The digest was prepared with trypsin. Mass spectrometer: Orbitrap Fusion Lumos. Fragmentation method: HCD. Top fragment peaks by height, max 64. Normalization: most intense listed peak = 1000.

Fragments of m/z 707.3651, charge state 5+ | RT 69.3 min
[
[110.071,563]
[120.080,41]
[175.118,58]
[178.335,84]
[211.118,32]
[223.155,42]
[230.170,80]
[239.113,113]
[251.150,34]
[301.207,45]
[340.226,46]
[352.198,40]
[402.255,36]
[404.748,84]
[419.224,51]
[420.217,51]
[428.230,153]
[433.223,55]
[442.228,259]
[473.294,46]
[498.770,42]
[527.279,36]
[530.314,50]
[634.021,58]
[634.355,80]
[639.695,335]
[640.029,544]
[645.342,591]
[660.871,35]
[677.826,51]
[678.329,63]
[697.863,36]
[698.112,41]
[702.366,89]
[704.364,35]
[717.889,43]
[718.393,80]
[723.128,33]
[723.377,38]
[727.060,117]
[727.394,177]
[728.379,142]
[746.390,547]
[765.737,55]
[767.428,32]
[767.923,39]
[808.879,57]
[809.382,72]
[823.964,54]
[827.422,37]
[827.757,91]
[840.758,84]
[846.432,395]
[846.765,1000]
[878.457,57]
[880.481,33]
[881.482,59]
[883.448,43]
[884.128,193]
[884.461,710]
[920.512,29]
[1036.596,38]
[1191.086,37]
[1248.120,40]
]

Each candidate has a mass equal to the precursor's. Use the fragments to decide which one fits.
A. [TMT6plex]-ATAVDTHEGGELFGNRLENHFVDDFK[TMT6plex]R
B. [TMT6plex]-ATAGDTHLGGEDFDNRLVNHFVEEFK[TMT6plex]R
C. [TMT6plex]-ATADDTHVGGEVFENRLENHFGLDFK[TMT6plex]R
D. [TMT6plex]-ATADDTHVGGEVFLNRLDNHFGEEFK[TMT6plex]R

Option B, [TMT6plex]-ATAGDTHLGGEDFDNRLVNHFVEEFK[TMT6plex]R. Looking at matched b and y ions, we get 5 for A, 25 for B, 6 for C and 6 for D.

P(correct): 99%
Ion assignments:
110.071 Imm-H
120.080 Imm-F
175.118 y(1)
211.118 internal TH-CO
223.155 internal HL-CO
230.170 whole tag
239.113 internal TH
251.150 internal HL
301.207 b(1)
340.226 y(3)(2+)
352.198 internal THL
402.255 b(2)
404.748 y(4)(2+)
433.223 b(7)-H2O(2+)
442.228 b(7)(2+)
473.294 b(3)
498.770 b(8)(2+)
527.279 b(9)(2+)
530.314 b(4)
639.695 y(13)(3+)
640.029 y(13)(3+)+i
645.342 b(5)
660.871 y(8)(2+)
677.826 b(12)(2+)
678.329 b(12)(2+)+i
717.889 y(9)(2+)
718.393 a(6)
727.060 y(15)(3+)
727.394 y(15)(3+)+i
728.379 b(6)-H2O
746.390 b(6)
767.428 y(10)(2+)
767.923 y(10)(2+)+i
808.879 b(14)(2+)
809.382 b(14)(2+)+i
823.964 y(11)(2+)
827.422 y(18)(3+)
827.757 y(18)(3+)+i
846.432 y(19)(3+)
846.765 y(19)(3+)+i
883.448 b(7)
884.128 y(20)(3+)
920.512 y(5)-NH3
1036.596 y(6)